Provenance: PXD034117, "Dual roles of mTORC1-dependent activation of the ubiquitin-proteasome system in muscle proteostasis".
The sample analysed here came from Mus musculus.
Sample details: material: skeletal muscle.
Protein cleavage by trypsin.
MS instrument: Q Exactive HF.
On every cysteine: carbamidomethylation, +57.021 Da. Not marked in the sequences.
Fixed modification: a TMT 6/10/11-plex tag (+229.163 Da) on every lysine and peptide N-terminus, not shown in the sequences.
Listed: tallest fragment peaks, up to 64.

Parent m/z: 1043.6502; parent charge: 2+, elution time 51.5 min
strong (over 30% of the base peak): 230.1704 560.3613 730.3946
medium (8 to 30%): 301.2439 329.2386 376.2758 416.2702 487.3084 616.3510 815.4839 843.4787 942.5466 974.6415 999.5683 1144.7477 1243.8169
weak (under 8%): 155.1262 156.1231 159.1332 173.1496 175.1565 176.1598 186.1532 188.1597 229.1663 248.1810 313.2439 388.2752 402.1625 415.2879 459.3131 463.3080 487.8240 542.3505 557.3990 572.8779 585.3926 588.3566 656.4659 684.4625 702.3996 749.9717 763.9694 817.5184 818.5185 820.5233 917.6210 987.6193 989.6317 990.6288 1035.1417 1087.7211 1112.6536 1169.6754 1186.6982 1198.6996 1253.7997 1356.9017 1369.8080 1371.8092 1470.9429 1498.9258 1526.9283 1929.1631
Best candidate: VSAENIVGIGKPSK
Assignment confidence: 99%
Not ruled out: none
Calculated monoisotopic mass: 2085.2766 Da
Precursor error: +4.4 ppm
Explained intensity: 86%
Backbone bonds with an ion: 13 of 13
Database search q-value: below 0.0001
Protein: Titin (Ttn, A2ASS6)
Precursor neutral mass: 2085.286 Da
Fragment assignments: 230.1704 [whole tag], 560.3613 [y3], 730.3946 [b5], 843.4787 [b6], 329.2386 [b1], 974.6415 [y5], 616.3510 [b4], 301.2439 [a1], 1144.7477 [y7], 416.2702 [b2], 999.5683 [b8], 942.5466 [b7], 815.4839 [a6], 376.2758 [y1], 487.3084 [b3], 1243.8169 [y8], 588.3566 [a4], 459.3131 [a3], 585.3926 [internal GIGK], 702.3996 [a5], 415.2879 [internal GK], 1112.6536 [b9], 917.6210 [y4], 1087.7211 [y6], 763.9694 [b11^2+], 1035.1417 [prec-NH3^2+], 1526.9283 [b11], 463.3080 [y2], 1169.6754 [b10], 388.2752 [a2], 1470.9429 [y10], 572.8779 [y7^2+], 542.3505 [y3-H2O], 1356.9017 [y9], 402.1625 [internal SAEN]